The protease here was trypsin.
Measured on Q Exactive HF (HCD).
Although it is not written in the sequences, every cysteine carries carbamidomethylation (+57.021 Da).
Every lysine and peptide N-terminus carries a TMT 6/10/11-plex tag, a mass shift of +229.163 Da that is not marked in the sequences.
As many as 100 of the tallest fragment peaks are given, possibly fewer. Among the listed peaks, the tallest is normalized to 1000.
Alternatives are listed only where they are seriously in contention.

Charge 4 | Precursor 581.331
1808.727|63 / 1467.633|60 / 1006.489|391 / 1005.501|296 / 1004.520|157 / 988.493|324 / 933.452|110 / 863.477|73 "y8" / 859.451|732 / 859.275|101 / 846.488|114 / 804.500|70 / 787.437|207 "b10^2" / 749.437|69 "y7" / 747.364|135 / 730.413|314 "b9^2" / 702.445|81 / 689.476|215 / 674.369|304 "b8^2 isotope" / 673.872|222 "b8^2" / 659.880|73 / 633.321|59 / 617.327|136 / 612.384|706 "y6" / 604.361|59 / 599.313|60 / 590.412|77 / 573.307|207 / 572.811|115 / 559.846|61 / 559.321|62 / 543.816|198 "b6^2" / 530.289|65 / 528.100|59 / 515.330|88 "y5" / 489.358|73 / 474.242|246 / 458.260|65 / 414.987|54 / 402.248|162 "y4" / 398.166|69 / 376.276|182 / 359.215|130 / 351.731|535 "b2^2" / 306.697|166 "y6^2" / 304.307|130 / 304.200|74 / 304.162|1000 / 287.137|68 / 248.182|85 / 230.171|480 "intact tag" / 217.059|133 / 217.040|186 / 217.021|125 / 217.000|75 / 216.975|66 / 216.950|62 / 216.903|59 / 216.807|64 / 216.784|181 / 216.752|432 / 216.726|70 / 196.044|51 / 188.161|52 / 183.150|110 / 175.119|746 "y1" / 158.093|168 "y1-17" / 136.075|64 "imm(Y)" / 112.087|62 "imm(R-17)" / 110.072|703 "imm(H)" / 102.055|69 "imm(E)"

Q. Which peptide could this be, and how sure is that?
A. KDPEGTPYINHPIGVAR
Match confidence: 99%
Next best: none found